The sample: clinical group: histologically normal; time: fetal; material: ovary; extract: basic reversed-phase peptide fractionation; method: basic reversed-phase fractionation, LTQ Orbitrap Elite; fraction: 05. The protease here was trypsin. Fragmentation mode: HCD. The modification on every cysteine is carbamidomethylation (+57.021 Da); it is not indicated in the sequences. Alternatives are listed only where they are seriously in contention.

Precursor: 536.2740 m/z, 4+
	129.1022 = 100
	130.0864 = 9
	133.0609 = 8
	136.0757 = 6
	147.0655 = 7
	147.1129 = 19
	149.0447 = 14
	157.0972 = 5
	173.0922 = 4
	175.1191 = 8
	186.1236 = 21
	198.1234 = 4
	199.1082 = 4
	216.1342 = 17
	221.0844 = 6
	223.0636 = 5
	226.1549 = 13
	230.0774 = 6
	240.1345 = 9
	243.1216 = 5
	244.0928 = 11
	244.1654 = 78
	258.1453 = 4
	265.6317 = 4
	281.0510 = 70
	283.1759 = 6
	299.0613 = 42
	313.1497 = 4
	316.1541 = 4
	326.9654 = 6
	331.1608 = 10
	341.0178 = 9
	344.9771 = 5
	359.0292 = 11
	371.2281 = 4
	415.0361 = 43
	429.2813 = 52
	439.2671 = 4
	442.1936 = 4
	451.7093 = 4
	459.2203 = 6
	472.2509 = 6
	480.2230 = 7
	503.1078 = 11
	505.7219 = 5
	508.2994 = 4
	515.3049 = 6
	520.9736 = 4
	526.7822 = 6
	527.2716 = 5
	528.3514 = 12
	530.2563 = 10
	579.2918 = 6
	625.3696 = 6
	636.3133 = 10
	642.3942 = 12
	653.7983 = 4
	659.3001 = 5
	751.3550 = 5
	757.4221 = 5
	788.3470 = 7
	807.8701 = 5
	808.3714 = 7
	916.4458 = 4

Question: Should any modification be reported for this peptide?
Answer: Negative.

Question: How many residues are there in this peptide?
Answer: Number of residues: 19.

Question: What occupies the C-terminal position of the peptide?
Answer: Lysine, K.

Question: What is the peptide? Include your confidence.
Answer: SKDQAEEKIQNNDNVGKPK
Confidence: very high

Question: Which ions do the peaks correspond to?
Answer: 129.10 (y1-18) | 130.09 (y1-17) | 147.11 (y1) | 198.12 (b2-18) | 199.11 (b2-17) | 216.13 (b2) | 226.15 (y2-18) | 244.17 (y2) | 265.63 (b5^2+) | 283.18 (internal-GKP) | 313.15 (b3-18) | 331.16 (b3) | 371.23 (internal-EKI) | 429.28 (y4) | 442.19 (b4-17) | 459.22 (b4) | 528.35 (y5) | 530.26 (b5) | 579.29 (b10^2+) | 625.37 (y6-17) | 636.31 (b11^2+) | 642.39 (y6) | 659.30 (b6) | 757.42 (y7) | 788.35 (b7) | 807.87 (b14^2+) | 808.37 (b14^2+ isotope) | 916.45 (b8)

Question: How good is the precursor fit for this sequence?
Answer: Theory gives m/z 536.2751; the error is then -2.0 ppm.